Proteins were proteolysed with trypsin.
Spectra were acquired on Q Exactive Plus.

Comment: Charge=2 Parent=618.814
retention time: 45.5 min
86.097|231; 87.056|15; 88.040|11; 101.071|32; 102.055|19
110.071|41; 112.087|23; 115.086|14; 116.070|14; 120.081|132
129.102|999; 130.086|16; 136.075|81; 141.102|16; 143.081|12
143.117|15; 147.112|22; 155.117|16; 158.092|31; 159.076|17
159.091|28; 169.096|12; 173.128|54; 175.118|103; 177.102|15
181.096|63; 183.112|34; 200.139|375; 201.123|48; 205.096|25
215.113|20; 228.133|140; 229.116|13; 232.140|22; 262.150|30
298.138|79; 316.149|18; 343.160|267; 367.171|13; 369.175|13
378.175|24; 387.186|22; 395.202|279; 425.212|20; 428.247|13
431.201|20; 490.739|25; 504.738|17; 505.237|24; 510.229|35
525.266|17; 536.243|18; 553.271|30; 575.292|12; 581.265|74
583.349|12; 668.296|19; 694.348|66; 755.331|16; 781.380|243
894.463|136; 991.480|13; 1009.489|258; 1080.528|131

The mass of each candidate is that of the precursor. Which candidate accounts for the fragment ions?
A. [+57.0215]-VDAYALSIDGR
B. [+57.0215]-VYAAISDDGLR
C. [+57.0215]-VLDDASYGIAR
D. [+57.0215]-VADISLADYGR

[+57.0215]-VADISLADYGR (D).

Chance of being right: 85%
Fragment annotation:
imm L/I 86.097
imm D 88.040
imm R-NH3 112.087
a1 129.102
imm Y 136.075
y1-NH3 158.092
int IS-CO 173.128
y1 175.118
int IS-H2O 183.112
a2 200.139
int IS 201.123
y2-NH3 215.113
b2 228.133
int DI 229.116
y2 232.140
int DIS-H2O 298.138
int DIS 316.149
b3 343.160
y3-NH3 378.175
int ADIS 387.186
y3 395.202
y4 510.229
b5-H2O 525.266
y5 581.265
y6 694.348
y7 781.380
y8 894.463
y9-H2O 991.480
y9 1009.489
y10 1080.528